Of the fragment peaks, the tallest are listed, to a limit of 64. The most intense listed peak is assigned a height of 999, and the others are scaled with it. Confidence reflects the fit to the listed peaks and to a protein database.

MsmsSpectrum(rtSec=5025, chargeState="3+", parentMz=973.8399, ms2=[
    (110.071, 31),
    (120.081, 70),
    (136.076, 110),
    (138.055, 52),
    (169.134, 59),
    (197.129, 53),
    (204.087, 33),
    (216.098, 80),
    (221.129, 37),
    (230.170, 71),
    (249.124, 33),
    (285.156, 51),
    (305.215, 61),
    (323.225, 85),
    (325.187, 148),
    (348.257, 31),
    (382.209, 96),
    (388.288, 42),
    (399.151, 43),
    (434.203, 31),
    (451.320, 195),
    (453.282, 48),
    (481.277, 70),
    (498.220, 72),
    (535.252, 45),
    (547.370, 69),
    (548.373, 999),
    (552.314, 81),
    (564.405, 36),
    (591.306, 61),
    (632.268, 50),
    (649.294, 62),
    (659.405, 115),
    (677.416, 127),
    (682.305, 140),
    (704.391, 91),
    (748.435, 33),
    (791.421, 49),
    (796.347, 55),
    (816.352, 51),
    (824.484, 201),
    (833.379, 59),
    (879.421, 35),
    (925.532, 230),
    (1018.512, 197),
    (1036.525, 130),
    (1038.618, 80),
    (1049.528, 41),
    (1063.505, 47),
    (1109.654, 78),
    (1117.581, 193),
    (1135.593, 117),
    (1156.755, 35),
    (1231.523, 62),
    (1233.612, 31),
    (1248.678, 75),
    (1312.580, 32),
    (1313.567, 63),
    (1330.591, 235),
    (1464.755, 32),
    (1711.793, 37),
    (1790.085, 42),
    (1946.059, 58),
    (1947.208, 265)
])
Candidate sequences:
1. TNVGYNPSPGDEVPVQGVAITFEPK[TMTpro]: 99%
Precursor error: -0.3 ppm
Backbone bonds with an ion: 14 of 24
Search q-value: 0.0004
From protein: Voltage-dependent L-type calcium channel subunit beta-1 (Cacnb1, P54283)
Residues: 107-131
Protein's organism: Rattus norvegicus
Measured neutral mass: 2918.498 Da
Residues whose order the peaks leave open: T1-N2, V3-Y5, P7-S8, P9-E12, P14-G17
Peak identities: immonium F = 120.081; immonium Y = 136.076; VP-28 internal = 169.134; VP internal = 197.129; b2 = 216.098; TF-28 internal = 221.129; TF internal = 249.124; VQG internal = 285.156; tag ion = 305.215; PVQ internal = 325.187; PVQG internal = 382.209; PGDE internal = 399.151; NVGY internal = 434.203; y1 = 451.320; PVQGV internal = 481.277; PGDEV internal = 498.220; b5 = 535.252; y2 = 548.373; PVQGVA internal = 552.314; b6-17 = 632.268; b6 = 649.294; y3-18 = 659.405; y3 = 677.416; b8-17 = 816.352; y4 = 824.484; b8 = 833.379; y5 = 925.532; y6 = 1038.618; y7 = 1109.654; b12 = 1231.523; b13-18 = 1312.580; b13-17 = 1313.567; b13 = 1330.591; b17 = 1711.793

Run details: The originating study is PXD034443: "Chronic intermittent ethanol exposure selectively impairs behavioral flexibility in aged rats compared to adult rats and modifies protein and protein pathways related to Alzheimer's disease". Organism of origin: Rattus norvegicus. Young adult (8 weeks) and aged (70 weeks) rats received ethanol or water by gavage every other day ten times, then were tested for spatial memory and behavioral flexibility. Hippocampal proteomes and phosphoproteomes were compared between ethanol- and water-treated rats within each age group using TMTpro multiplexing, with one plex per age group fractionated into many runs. Enzyme: trypsin. Measured on Q Exactive HF.